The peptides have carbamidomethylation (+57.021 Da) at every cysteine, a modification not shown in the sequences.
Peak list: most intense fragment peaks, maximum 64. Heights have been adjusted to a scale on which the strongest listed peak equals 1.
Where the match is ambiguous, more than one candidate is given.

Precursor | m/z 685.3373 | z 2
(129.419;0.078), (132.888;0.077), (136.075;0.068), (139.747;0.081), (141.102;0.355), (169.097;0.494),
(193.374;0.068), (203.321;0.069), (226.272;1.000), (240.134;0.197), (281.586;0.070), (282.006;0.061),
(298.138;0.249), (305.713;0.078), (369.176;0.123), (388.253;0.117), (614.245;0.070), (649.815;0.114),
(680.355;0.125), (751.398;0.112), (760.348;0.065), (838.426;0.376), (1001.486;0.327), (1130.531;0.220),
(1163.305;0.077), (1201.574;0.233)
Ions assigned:
ion	m/z
y3	388.253
y5	680.355
y6	751.398
y7	838.426
y8	1001.486
y9	1130.531
y10	1201.574
y11²⁺	649.815
b2	169.097
b3	240.134
b4	369.176
a2	141.102
int(PAE)	298.138
Imm-Y	136.075
Proposed sequence: APAEYSAYEQLK (prob. 99%)
Modifications: none
Theoretical neutral mass: 1368.6561 Da
Error: +2.8 ppm
Explained intensity: 63%
Backbone bonds with an ion: 8 of 11
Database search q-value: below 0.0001
Organism: Chlamydomonas reinhardtii
Measured neutral mass: 1368.660 Da
Order not shown by the fragments: Y8-E9, Q10-K12

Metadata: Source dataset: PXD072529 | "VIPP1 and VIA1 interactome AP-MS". The study's record names Synechocystis sp. PCC 6803 and Chlamydomonas reinhardtii. Sample details: extract: co-immunoprecipitation eluate, in-gel trypsin digest. The protease here was trypsin. The method of fragmentation was HCD.